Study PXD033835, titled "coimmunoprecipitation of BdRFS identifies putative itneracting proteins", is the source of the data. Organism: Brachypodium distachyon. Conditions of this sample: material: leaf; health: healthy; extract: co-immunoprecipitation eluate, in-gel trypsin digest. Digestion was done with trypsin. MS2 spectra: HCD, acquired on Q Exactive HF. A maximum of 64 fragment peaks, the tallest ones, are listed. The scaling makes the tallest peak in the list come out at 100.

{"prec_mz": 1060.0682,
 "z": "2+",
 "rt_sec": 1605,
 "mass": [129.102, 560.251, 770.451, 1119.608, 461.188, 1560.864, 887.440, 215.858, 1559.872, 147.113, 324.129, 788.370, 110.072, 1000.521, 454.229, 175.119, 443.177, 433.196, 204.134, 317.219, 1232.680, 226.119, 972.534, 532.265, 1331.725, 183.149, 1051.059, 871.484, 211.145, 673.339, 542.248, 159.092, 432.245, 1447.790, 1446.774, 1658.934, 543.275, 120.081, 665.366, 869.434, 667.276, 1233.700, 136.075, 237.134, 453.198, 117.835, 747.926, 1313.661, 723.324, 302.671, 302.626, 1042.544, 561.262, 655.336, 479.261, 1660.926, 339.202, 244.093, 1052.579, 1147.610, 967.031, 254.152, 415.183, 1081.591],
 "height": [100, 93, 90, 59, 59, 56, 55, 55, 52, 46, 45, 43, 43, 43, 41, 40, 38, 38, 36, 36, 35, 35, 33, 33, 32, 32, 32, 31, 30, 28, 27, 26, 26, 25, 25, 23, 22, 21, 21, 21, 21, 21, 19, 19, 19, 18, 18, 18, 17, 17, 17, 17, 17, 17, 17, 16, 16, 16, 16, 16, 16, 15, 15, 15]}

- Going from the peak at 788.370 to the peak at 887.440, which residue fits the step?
  Gap: 99.070 | Match: valine (V) | Residue mass: 99.068

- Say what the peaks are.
  147.113 = y1 | 204.134 = y2 | 317.219 = y3 | 432.245 = y4 | 770.451 = y7 | 871.484 = y8 | 972.534 = y9 | 1119.608 = y10 | 1232.680 = y11 | 1446.774 = y13 | 1559.872 = y14 | 1658.934 = y15 | 967.031 = y17^2 | 324.129 = b3 | 461.188 = b4 | 560.251 = b5 | 673.339 = b6 | 788.370 = b7 | 887.440 = b8 | 1000.521 = b9 | 1147.610 = b10 | 129.102 = y1-18 | 543.275 = y5-17 | 443.177 = b4-18 | 542.248 = b5-18 | 655.336 = b6-18 | 869.434 = b8-18 | 433.196 = a4 | 532.265 = a5 | 1051.059 = parent-18^2 | 183.149 = PI-28 internal | 211.145 = PI internal | 237.134 = HV internal | 244.093 = QD internal | 339.202 = PIQ internal | 454.229 = PIQD internal | 110.072 = imm H | 120.081 = imm F | 1447.790 = y13 M+1 | 1560.864 = y14 M+1

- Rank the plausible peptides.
  EGHHVLDVIFTTPIQDLGK (0.99)

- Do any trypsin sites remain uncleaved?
  No missed sites.

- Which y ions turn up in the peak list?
  y1, y2, y3, y4, y7, y8, y9, y10, y11, y13, y14, y15 and y17.

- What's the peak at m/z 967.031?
  What appears at m/z 967.031 is y17^2, namely the last 17 residues (HHVLDVIFTTPIQDLGK), charge 2+.